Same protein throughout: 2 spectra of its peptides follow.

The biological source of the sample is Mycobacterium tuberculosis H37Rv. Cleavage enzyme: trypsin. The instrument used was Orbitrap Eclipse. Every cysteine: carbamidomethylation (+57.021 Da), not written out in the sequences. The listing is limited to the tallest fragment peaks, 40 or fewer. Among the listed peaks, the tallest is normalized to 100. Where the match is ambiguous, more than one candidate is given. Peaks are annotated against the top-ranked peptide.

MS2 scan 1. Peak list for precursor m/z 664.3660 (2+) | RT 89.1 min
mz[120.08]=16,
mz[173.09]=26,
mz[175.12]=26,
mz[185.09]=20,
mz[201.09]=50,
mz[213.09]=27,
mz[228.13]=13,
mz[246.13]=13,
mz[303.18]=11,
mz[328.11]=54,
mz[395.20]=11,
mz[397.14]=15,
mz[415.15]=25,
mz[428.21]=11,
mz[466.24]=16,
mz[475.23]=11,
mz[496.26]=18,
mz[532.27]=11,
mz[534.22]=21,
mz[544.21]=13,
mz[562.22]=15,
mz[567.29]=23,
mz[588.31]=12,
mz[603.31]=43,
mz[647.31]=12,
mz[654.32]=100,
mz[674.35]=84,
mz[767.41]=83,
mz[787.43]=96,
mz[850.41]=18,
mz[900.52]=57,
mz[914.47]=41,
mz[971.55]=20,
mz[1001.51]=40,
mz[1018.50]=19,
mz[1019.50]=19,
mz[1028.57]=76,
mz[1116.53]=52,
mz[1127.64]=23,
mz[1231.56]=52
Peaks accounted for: a2 = 173.09, y1 = 175.12, b2 = 201.09, internal VGA = 228.13, b5 = 428.21, y4 = 532.27, y5 = 603.31, y6 = 674.35, y7 = 787.43, y8 = 900.52, y9 = 971.55, y10 = 1028.57, y11 = 1127.64
ID: AEVGALLAAEVER
Certainty: near certain, 99%
Likely interfering peptide: VVPGGGQVM[+15.9949]MPAFDIGDAGR [z=3] - y3 = 303.18, y5 = 475.23, y6 = 588.31, y8 = 850.41, y10 = 1018.50

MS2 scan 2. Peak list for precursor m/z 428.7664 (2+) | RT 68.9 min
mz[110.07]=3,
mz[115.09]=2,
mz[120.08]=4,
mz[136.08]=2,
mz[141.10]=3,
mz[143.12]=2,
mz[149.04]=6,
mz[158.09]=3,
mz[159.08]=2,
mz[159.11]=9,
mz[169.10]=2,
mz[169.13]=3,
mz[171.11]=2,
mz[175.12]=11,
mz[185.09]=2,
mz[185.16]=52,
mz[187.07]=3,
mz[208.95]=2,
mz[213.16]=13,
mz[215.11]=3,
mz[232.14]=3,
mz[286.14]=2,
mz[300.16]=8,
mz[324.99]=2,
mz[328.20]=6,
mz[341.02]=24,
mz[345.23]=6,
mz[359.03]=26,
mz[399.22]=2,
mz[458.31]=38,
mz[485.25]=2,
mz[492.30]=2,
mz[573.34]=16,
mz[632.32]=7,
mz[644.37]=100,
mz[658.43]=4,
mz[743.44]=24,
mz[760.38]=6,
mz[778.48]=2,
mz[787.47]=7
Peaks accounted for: internal VA-CO = 143.12, y1-NH3 = 158.09, internal AD-CO = 159.08, internal VA = 171.11, y1 = 175.12, a2 = 185.16, internal AD = 187.07, b2 = 213.16, y2-NH3 = 215.11, y2 = 232.14, internal VAD = 286.14, internal ADI = 300.16, y3-NH3 = 328.20, y3 = 345.23, b4 = 399.22, y4 = 458.31, y5 = 573.34, y6 = 644.37, y7 = 743.44
ID: IVADILGR
Certainty: near certain, 99%

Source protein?
Phenyloxazoline synthase MbtB (mbtB, P9WQ63).

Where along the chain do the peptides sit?
AEVGALLAAEVER (1035-1047), IVADILGR (1069-1076).

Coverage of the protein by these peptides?
21/1414 residues (1%).